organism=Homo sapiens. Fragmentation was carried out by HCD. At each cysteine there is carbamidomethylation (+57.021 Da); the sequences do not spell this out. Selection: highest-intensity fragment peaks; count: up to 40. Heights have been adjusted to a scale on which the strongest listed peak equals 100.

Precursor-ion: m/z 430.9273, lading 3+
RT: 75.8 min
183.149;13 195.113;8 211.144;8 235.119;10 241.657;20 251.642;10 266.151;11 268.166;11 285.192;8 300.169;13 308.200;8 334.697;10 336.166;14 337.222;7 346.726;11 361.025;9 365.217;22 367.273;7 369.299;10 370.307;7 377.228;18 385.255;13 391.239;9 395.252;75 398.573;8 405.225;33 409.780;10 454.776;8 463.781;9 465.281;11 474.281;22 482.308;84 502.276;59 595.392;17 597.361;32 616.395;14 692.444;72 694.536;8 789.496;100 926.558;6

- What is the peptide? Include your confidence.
  PPAVHPPLPPLR
Chance of being right: 99%

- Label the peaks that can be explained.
  183.149 = int(PL-28), 195.113 = b2, 211.144 = int(PL), 235.119 = int(HP), 241.657 = y4^2, 251.642 = b5^2, 266.151 = b3, 268.166 = int(PAV), 300.169 = b6^2, 337.222 = a4, 346.726 = y6^2, 365.217 = b4, 385.255 = y3, 395.252 = y7^2, 398.573 = y11^3, 405.225 = int(PAVH), 463.781 = y8^2, 465.281 = y4-17, 474.281 = a5, 482.308 = y4, 502.276 = b5, 595.392 = y5, 597.361 = y11^2, 692.444 = y6, 789.496 = y7, 926.558 = y8